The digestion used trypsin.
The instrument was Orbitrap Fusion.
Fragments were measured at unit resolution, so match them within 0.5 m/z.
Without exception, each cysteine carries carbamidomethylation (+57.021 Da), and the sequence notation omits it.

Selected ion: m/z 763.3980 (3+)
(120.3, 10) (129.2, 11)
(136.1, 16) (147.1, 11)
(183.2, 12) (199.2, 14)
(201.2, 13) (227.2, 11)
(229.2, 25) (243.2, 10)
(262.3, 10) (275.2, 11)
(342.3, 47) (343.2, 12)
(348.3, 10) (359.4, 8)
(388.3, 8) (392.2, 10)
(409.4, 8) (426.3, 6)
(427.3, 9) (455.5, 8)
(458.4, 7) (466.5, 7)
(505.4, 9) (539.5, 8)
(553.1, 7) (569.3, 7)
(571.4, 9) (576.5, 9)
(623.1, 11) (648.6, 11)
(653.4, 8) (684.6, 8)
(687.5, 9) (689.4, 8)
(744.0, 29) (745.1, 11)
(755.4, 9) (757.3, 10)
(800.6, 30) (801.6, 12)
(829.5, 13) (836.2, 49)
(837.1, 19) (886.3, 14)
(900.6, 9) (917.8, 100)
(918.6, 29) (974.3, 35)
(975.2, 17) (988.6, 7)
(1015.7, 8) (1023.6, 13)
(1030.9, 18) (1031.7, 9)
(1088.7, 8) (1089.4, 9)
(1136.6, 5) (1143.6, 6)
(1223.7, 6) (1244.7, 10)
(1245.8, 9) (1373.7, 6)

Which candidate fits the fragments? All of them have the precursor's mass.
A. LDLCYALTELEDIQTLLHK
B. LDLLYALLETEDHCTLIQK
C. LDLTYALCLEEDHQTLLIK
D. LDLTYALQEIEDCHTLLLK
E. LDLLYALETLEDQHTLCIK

B fits best.

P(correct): 99%
Matched peaks: 147.1 [y1 +K] | 275.2 [y2 +Q] | 388.3 [y3 +I] | 1143.6 [y9] | 1244.7 [y10 +T] | 623.1 [y10^2+] | 1373.7 [y11 +E] | 744.0 [y12^2+ +L] | 800.6 [y13^2+ +L] | 836.2 [y14^2+ +A] | 917.8 [y15^2+ +Y] | 974.3 [y16^2+ +L] | 1030.9 [y17^2+ +L] | 229.2 [b2 +LD] | 342.3 [b3 +L] | 455.5 [b4 +L] | 689.4 [b6 +YA] | 458.4 [b8^2+ +LL] | 129.2 [y1-H2O] | 201.2 [a2] | 427.3 [a4] | 687.5 [y11^2+ or y17^3+] | 136.1 [Y immonium] | 1245.8 [y10 13C]